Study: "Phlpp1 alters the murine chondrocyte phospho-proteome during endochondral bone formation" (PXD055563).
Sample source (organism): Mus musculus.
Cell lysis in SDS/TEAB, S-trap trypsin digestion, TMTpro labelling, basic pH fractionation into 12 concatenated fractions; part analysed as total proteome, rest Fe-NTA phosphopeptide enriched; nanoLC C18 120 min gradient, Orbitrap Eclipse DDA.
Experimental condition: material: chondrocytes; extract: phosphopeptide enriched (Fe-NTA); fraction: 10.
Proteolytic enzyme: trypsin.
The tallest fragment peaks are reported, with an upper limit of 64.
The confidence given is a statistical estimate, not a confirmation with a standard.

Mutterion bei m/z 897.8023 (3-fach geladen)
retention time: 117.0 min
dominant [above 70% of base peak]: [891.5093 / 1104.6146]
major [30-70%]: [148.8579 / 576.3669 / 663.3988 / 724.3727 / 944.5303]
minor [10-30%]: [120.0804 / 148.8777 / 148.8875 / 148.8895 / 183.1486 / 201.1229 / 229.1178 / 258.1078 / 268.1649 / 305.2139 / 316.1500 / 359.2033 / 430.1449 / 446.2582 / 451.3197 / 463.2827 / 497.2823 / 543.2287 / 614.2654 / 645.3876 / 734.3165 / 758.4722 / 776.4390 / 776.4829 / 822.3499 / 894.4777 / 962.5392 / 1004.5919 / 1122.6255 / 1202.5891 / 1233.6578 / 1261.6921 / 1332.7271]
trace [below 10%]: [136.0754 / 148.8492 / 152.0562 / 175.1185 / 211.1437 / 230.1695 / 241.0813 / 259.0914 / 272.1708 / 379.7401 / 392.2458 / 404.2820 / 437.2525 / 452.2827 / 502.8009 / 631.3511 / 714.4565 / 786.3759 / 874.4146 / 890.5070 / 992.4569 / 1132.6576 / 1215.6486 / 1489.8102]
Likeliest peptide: [TMTpro]-SALSLDLQEVEPLGLPQAS[Phospho]PSR
Assignment confidence: 99%
Modifications: a TMTpro tag on the N-terminus and phosphorylation on S19
Calculated monoisotopic mass: 2690.3853 Da
Protein match: Enhancer of mRNA-decapping protein 4 (Edc4, Q3UJB9)
Location: 709-730
Stretches of unproven order: V10-E11, P12-L13, G14-L15, P16-S19, P20-S21
Peak annotations: b6+ = 891.5093, y11-H3PO4+ = 1104.6146, y7-H3PO4+ = 724.3727, b4+ = 663.3988, b3+ = 576.3669, b7+ = 1004.5919, y9-H3PO4+ = 894.4777, y7+ = 822.3499, y3+ = 359.2033, PLG internal = 268.1649, QE internal = 258.1078, b4-H2O+ = 645.3876, y12-H3PO4+ = 1233.6578, b2+ = 463.2827, b9+ = 1261.6921, y11+ = 1202.5891, tag ion = 305.2139, b5+ = 776.4829, SLD internal = 316.1500, LD internal = 229.1178, b5-H2O+ = 758.4722, y13-H3PO4+ = 1332.7271, PL-CO internal = 183.1486, LS internal = 201.1229, b11+ = 1489.8102, y1+ = 175.1185, b1+ = 392.2458, y9+ = 992.4569, PL internal = 211.1437, b8+ = 1132.6576